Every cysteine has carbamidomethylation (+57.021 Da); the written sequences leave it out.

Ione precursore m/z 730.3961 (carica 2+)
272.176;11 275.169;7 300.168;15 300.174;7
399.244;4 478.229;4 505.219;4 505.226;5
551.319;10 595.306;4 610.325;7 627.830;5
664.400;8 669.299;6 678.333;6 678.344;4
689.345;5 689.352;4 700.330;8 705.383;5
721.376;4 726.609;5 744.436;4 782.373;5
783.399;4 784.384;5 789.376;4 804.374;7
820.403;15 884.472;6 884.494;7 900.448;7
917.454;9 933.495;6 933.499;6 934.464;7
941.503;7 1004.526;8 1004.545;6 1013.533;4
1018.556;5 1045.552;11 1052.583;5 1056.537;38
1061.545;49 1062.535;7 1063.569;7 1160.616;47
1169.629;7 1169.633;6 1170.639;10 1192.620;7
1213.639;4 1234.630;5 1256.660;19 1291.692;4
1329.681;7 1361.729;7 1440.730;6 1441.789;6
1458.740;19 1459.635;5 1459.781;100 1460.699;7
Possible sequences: {"IWVGAIDEQLTSK": "near certain, 99%"}
Precursor mass error: +4.0 ppm
Matched intensity: 42%
Measured neutral mass: 1458.778 Da
Ions assigned: [(272.176, "a2"), (300.168, "b2"), (399.244, "b3"), (705.383, "y6"), (721.376, "prec-H2O^2"), (820.403, "y7"), (933.495, "y8"), (1004.526, "y9"), (1061.545, "y10"), (1160.616, "y11"), (1329.681, "y12-NH3"), (1459.781, "prec")]

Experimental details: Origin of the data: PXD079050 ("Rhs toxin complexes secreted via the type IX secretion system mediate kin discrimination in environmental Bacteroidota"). Sample species: Chryseobacterium nematophagum. Experimental condition: material: culture supernatant (secreted proteins); time: overnight culture; extract: TCA precipitation. Protein cleavage by trypsin. Instrument: timsTOF HT.